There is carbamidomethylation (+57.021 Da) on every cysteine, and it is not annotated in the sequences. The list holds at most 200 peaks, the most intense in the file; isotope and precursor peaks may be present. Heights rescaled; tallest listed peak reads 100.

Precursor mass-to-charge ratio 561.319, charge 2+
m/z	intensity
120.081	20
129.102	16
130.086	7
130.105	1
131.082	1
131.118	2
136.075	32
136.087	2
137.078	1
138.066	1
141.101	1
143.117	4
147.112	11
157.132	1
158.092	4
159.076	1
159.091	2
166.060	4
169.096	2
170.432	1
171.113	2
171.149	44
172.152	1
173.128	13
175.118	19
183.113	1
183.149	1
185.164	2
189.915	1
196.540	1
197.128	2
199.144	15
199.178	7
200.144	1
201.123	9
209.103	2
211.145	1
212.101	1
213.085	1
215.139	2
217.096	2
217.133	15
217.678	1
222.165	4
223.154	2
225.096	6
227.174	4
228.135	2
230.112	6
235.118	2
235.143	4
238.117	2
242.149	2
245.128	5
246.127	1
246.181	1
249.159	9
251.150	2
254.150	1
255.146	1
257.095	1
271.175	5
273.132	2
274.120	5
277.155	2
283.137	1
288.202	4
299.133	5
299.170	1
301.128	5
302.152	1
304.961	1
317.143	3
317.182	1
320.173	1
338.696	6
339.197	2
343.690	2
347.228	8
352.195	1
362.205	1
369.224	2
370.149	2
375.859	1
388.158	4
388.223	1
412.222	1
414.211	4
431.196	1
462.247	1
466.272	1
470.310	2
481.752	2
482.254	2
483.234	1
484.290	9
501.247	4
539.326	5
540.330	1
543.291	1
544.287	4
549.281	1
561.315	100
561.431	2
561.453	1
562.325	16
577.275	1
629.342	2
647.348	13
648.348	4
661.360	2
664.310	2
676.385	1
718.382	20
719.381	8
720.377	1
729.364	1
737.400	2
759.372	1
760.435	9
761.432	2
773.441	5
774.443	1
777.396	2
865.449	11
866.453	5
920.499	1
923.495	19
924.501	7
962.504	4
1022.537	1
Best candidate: VVYIYHSLK (0.99)
Calculated monoisotopic mass: 1120.6281 Da
Explained intensity: 48%
Observed mass: 1120.623 Da
Order not shown by the fragments: S7-L8
Annotation: 561.315 -> precursor^2, 171.149 -> a2, 136.075 -> Imm-Y, 923.495 -> y7, 129.102 -> y1-H2O, 199.144 -> b2, 647.348 -> y5, 147.112 -> y1, 484.290 -> y4, 760.435 -> y6, 347.228 -> y3, 130.086 -> y1-NH3, 924.501 -> y7 iso1, 388.158 -> internal YHS, 414.211 -> internal IYH, 648.348 -> y5 iso1, 501.247 -> internal IYHS, 761.432 -> y6 iso1, 629.342 -> y5-H2O, 370.149 -> internal YHS-H2O, 172.152 -> a2 iso1, 137.078 -> Imm-Y iso1, 577.275 -> internal YIYH, 462.247 -> y7^2, 466.272 -> y4-H2O, 362.205 -> b3, 130.105 -> y1-H2O iso1

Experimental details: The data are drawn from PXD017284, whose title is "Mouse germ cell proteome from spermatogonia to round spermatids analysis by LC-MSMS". The sample was prepared from Mus musculus. Sample details: material: male germ cells; fraction: fraction 5. Proteins were subjected to digestion with trypsin. Tandem mass spectra were obtained on Q Exactive HF by means of HCD fragmentation.